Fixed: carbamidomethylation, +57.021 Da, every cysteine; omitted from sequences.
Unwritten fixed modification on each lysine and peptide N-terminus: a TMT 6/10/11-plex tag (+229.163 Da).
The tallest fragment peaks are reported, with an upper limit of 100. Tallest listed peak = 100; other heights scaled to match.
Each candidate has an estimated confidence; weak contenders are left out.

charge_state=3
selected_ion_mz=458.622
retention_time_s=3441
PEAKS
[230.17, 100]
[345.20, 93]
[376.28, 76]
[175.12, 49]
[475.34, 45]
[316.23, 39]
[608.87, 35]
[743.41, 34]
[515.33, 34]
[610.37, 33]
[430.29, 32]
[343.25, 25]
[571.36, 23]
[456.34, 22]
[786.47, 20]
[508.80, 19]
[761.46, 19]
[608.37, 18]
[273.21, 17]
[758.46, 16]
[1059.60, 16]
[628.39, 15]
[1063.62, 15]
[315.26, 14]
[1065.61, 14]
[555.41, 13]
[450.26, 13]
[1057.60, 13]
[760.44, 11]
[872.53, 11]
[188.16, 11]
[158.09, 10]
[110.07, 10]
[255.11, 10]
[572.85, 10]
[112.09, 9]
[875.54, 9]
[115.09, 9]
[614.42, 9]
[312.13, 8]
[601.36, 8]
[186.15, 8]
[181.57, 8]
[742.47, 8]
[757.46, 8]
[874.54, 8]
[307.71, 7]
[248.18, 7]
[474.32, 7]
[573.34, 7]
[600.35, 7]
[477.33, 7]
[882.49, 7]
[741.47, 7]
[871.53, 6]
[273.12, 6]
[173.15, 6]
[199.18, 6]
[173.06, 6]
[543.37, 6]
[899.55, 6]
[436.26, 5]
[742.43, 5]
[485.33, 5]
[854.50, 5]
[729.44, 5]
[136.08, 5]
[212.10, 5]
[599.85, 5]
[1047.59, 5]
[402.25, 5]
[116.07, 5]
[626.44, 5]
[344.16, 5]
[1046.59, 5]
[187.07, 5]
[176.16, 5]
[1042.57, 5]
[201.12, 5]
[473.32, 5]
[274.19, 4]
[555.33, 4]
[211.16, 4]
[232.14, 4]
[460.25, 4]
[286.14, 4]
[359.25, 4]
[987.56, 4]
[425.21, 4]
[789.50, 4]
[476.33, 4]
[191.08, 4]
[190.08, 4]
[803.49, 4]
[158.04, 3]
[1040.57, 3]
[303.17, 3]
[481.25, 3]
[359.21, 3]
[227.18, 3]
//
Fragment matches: {"y1": 376.28, "y2": 475.34, "y3^2": 316.23, "y5": 803.49, "y5^2": 402.25, "y7^2": 515.33, "b1": 345.20, "b3": 571.36, "b4": 628.39, "b5": 743.41, "b6^2": 450.26, "y1-NH3": 359.25, "y3-NH3": 614.42, "y3-NH3^2": 307.71, "y4-NH3": 729.44, "y5-NH3": 786.47, "y6-NH3": 899.55, "b4-H2O": 610.37, "b6-NH3": 882.49, "a2": 430.29, "a3": 543.37, "LGD internal": 286.14, "imm. R-NH3": 112.09, "tag ion": 230.17}
Best candidate: DILGDRVK
How sure: almost certain
Modified residues: only the fixed ones; Molecular formula: C55[13C]8H110N14[15N]2O17; Calculated mass: 1372.8444 Da; Share of listed intensity explained: 48%; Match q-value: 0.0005; Taxon: Mus musculus; Precursor neutral mass: 1372.844 Da; Order not fixed by the main ion series: none

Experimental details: The material is from Mus musculus. Sample conditions: strain: C57BL/6J background; material: hippocampus; time: postnatal day 20; extract: total proteome (phospho-enrichment flow-through), high-pH reversed-phase fraction; tmt mix: 5 control and 5 Ndr1/2 double knockout hippocampi; fraction: high-pH fraction 4. Protein digestion was performed with trypsin. Instrument: Orbitrap Eclipse, HCD.